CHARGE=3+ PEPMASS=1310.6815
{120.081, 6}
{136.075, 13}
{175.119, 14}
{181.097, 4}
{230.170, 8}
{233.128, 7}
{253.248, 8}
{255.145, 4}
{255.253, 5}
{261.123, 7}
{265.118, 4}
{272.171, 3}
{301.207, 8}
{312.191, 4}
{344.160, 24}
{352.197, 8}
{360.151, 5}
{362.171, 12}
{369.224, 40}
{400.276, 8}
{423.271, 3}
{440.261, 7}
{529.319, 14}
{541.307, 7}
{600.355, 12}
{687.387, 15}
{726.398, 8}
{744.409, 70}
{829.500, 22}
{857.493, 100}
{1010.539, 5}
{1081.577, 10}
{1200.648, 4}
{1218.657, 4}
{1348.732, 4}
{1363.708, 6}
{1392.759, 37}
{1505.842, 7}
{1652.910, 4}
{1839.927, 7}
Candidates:
#1 [TMT6plex]-AVEASGIPYTYVSSNAFAGYFLPTLAQQNVTAPPR - 0.99
Formula: C178[13C]4H274N43[15N]O53
Calculated mass: 3929.0202 Da
Explained intensity: 96%
Cleavages seen: 19 of 34
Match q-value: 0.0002
Peaks accounted for:
b7+ 857.493
b6+ 744.409
y3+ 369.224
y13+ 1392.759
int. PYT-H2O 344.160
a7+ 829.500
b5+ 687.387
y1+ 175.119
b3+ 529.319
imm(Y) 136.075
int. PYT 362.171
b4+ 600.355
y10+ 1081.577
b1+ 301.207
cleaved tag 230.170
b6-H2O+ 726.398
b2+ 400.276
y3-NH3+ 352.197
y4+ 440.261
int. PY 261.123
y5+ 541.307
b16+ 1839.927
y14+ 1505.842
int. PY-CO 233.128
imm(F) 120.081
b11-H2O+ 1363.708
y9+ 1010.539
int. SSNA 360.151
b10+ 1218.657
b10-H2O+ 1200.648
int. YT 265.118
y15+ 1652.910
int. LPT 312.191
y2-NH3+ 255.145
y2+ 272.171

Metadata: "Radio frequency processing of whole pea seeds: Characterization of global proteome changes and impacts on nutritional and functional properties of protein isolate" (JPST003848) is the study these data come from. This one is from Lathyrus oleraceus subsp. oleraceus. Recorded for this sample: material: seed protein isolate. The peptides come from proteins digested with trypsin. Measurements were performed with Q Exactive as the instrument.